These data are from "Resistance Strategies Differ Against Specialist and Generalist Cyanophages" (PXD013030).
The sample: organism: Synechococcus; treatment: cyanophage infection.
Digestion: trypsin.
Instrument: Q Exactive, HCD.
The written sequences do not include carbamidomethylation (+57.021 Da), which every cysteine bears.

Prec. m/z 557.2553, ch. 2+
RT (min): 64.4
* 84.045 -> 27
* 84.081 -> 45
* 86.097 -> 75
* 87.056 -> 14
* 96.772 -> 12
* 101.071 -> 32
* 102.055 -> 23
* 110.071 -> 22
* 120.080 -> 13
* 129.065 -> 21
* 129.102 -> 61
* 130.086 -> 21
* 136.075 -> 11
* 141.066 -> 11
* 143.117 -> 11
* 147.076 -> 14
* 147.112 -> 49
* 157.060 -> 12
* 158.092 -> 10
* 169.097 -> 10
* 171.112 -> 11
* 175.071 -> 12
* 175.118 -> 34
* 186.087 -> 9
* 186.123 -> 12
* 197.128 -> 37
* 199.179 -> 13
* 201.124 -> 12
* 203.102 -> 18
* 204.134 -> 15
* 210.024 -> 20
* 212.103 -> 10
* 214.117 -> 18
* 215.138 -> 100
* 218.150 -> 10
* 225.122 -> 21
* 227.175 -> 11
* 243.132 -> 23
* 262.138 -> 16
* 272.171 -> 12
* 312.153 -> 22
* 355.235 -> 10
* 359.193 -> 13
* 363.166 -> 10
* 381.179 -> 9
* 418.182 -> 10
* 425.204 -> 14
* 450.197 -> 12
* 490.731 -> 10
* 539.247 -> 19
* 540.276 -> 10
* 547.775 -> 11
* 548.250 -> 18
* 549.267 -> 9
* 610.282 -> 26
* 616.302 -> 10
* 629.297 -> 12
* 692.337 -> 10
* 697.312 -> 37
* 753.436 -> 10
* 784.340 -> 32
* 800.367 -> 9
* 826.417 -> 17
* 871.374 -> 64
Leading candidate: ELSSSANYDK
Confidence in the match: confident
Formula: C46H72N12O20 | Calculated mass: 1112.4986 Da | Precursor mass error: -2.3 ppm | Explained intensity: 60% | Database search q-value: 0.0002 | Observed mass: 1112.496 Da
Ions assigned:
147.112	y1
262.138	y2
425.204	y3
539.247	y4
610.282	y5
697.312	y6
784.340	y7
871.374	y8
243.132	b2
129.102	y1-H2O
130.086	y1-NH3
225.122	b2-H2O
312.153	b3-H2O
102.055	a1
215.138	a2
548.250	prec-H2O++
147.076	SS-CO internal
157.060	SS-H2O internal
158.092	AN-CO internal
175.071	SS internal
186.087	AN internal
201.124	LS internal
84.045	immonium E-H2O
84.081	immonium K-NH3
86.097	immonium L/I
87.056	immonium N
136.075	immonium Y